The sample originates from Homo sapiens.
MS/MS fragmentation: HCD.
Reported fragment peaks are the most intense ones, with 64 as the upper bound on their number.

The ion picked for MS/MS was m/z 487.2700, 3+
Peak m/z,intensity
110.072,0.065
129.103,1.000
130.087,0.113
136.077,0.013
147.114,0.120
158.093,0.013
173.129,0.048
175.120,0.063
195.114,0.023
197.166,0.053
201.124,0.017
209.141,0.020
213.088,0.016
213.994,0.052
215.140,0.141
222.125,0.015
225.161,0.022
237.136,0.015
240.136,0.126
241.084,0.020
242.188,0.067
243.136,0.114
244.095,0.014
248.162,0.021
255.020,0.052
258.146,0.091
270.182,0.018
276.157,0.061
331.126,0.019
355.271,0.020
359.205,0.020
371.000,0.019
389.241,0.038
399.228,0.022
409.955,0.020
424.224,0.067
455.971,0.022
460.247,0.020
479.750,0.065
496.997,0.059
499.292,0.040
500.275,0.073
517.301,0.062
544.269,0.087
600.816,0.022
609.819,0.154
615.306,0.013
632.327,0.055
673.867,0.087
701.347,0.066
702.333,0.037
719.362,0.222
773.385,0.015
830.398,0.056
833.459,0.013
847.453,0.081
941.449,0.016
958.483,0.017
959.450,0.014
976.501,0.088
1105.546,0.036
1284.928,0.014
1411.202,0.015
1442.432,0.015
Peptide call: LKLEEKSDQLEK
Assignment confidence: good, 90%
PTMs: none | Calculated monoisotopic mass: 1458.7930 Da | Taxon: Homo sapiens | Measured neutral mass: 1458.788 Da
Fragment annotation: y1-H2O (129.10), y1-NH3 (130.09), y1 (147.11), LE-CO internal (215.14), b2-NH3 (225.16), b2 (242.19), LE internal (243.14), DQ internal (244.10), y2-H2O (258.15), y2 (276.16), SDQ internal (331.13), b3 (355.27), y3 (389.24), y8-H2O²⁺ (479.75), y4-H2O (499.29), y4-NH3 (500.28), y4 (517.30), y9-H2O²⁺ (544.27), y10-H2O²⁺ (600.82), y10²⁺ (609.82), y5-NH3 (615.31), y5 (632.33), y11²⁺ (673.87), y6-H2O (701.35), y6-NH3 (702.33), y6 (719.36), y7 (847.45), y8-H2O (958.48), y8 (976.50), y9 (1105.55)